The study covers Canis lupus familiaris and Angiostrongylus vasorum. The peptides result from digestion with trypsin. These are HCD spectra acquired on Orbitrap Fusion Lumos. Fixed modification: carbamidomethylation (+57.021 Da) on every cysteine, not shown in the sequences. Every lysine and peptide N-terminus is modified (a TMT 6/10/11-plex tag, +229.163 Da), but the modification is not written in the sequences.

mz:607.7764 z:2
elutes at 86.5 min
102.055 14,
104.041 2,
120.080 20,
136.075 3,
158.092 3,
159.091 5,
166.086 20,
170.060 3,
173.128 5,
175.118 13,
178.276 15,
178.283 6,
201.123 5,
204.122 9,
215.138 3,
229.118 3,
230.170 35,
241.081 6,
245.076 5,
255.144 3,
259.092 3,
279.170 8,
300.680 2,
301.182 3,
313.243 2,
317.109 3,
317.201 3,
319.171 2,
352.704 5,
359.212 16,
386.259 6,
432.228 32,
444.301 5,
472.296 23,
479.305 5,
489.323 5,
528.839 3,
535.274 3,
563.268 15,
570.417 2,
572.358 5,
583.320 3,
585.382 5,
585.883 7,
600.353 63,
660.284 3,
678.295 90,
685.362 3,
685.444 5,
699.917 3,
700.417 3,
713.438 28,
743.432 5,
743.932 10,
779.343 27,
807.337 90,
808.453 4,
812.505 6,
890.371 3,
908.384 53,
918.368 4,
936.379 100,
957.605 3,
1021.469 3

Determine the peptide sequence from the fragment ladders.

The precursor at m/z 607.7764, charge 2+, has a neutral mass of 1213.538 Da.

The b series is read from the N-terminus and starts from a proton (1.007):
b1 317.201: +316.194 = S with the terminal +229.16
b2 432.228: +115.027 = D
b3 563.268: +131.040 = M
b4 678.295: +115.027 = D
b5 807.337: +129.042 = E
b6 936.379: +129.042 = E
What is left from the last b ion to MH+ less water: 260.16 = tentatively F + L/I, order unknown

The steps fix SDMDEE<gap 260.16>, where a mass stands for residues that they leave open.

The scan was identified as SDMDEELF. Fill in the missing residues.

Gap 260.16 -> LF (260.152)
The peptide's calculated mass is 1213.538 Da.

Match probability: 99%
Matched peaks: {"166.086": "y1", "279.170": "y2", "317.201": "b1", "432.228": "b2", "563.268": "b3", "678.295": "b4", "807.337": "b5", "936.379": "b6", "660.284": "b4-H2O", "918.368": "b6-H2O", "535.274": "a3", "779.343": "a5", "908.384": "a6", "241.081": "int. EE-H2O", "245.076": "int. DE", "259.092": "int. EE", "102.055": "immonium E", "120.080": "immonium F", "230.170": "intact tag"}